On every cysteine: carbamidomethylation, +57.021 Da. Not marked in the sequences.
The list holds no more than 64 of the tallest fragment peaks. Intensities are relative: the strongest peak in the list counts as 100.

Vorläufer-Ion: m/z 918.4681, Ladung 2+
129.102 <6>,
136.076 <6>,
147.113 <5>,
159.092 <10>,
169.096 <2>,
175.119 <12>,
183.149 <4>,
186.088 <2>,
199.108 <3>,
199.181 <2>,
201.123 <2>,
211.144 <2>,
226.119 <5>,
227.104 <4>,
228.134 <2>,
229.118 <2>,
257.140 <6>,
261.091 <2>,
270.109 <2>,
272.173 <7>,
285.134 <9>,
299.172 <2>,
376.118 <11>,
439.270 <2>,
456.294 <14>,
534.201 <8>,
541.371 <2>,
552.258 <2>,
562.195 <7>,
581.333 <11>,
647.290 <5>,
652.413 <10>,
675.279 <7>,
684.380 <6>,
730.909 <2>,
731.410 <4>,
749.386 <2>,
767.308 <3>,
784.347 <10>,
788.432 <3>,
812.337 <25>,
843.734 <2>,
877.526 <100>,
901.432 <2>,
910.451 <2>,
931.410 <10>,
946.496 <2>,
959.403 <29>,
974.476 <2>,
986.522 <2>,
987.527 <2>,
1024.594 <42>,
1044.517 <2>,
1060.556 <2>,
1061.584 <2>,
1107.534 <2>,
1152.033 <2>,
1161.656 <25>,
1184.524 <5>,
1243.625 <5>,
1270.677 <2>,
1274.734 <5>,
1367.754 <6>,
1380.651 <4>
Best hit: MEDWLHFPQPVPAIR - 99%
Modified residues: none | Calculated mass: 1834.9189 Da | Precursor mass error: +1.5 ppm | Share of listed intensity explained: 79% | Backbone bonds with an ion: 9 of 14 | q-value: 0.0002 | Residues whose order the peaks leave open: M1-E2, P8-Q9, P10-V11, P12-I14
Marked peaks: {"y(1)": 175.119, "y(4)": 456.294, "y(6)": 652.413, "y(8)": 877.526, "y(8)++": 439.270, "y(9)": 1024.594, "y(10)": 1161.656, "y(10)++": 581.333, "y(11)": 1274.734, "y(12)++": 730.909, "y(13)++": 788.432, "b(2)": 261.091, "b(3)": 376.118, "b(4)": 562.195, "b(5)": 675.279, "b(6)": 812.337, "b(7)": 959.403, "b(9)": 1184.524, "b(11)": 1380.651, "a(4)": 534.201, "a(5)": 647.290, "a(6)": 784.347, "a(7)": 931.410, "internal-PA": 169.096, "internal-PQ": 226.119, "internal-HF-CO": 257.140, "internal-HF": 285.134, "internal-DWLH": 552.258, "imm. W": 159.092}

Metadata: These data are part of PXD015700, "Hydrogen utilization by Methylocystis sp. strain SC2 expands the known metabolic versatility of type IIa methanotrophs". The sample was taken from Methylocystis hydrogenophila. The study tests whether the type IIa methanotroph Methylocystis sp. strain SC2 can use hydrogen together with methane to raise biomass and protein yield. Cultures were grown at different CH4/O2 ratios with or without added H2, and their proteomes were compared by label-free proteomics. Proteins were cut into peptides with trypsin. Tandem mass spectra were obtained on Q Exactive.